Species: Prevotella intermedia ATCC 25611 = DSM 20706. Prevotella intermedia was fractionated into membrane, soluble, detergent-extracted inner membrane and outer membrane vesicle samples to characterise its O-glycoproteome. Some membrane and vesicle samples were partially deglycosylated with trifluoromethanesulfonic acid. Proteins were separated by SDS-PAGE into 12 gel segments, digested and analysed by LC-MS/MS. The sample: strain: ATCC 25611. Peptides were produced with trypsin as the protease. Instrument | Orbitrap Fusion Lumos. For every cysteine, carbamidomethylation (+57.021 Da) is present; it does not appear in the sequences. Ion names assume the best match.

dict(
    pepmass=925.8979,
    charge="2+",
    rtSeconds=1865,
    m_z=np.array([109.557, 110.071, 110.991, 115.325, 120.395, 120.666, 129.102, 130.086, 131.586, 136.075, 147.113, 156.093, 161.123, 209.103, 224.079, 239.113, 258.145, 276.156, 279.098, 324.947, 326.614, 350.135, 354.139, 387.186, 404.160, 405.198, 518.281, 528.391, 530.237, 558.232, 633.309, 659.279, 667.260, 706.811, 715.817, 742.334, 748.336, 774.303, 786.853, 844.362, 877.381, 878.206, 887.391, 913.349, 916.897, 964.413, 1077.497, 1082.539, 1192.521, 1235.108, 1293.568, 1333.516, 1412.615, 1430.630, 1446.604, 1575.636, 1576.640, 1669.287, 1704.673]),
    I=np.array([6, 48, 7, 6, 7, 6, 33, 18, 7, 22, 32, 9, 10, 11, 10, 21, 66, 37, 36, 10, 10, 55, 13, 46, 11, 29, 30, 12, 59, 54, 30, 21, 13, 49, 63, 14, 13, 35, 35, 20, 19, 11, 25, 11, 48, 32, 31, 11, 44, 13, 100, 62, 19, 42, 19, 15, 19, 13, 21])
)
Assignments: Imm-H = 110.071 | y1-H2O = 129.102 | y1-NH3 = 130.086 | Imm-Y = 136.075 | y1 = 147.113 | internal-AH = 209.103 | internal-HT = 239.113 | y2-H2O = 258.145 | y2 = 276.156 | b2 = 279.098 | b3 = 350.135 | internal-HTD = 354.139 | y3-H2O = 387.186 | y3 = 405.198 | y4 = 518.281 | a5 = 530.237 | b5 = 558.232 | y5 = 633.309 | b6 = 659.279 | b12++ = 667.260 | y12-H2O++ = 706.811 | y12++ = 715.817 | y13-H2O++ = 742.334 | y6 = 748.336 | b7 = 774.303 | y14++ = 786.853 | y15++ = 844.362 | y7 = 877.381 | b8 = 887.391 | precursor-H2O++ = 916.897 | y8 = 964.413 | y9 = 1077.497 | y10 = 1192.521 | y11 = 1293.568 | b12 = 1333.516 | y12-H2O = 1412.615 | y12 = 1430.630 | b13 = 1446.604 | b14 = 1575.636 | b14 isotope = 1576.640 | b15 = 1704.673
Peptide: YDAAHTDLSEDDLEEK
Assignment confidence: 99%
Modified residues: none | Chemical formula: C77H115N19O34 | Share of listed intensity explained: 89% | Cleavages seen: 15 of 15 | From protein: Polyribonucleotide nucleotidyltransferase (pnp, A0A2G9IGZ6) | Residues: 284-299 | Observed mass: 1849.781 Da | Residues the ladder does not order: none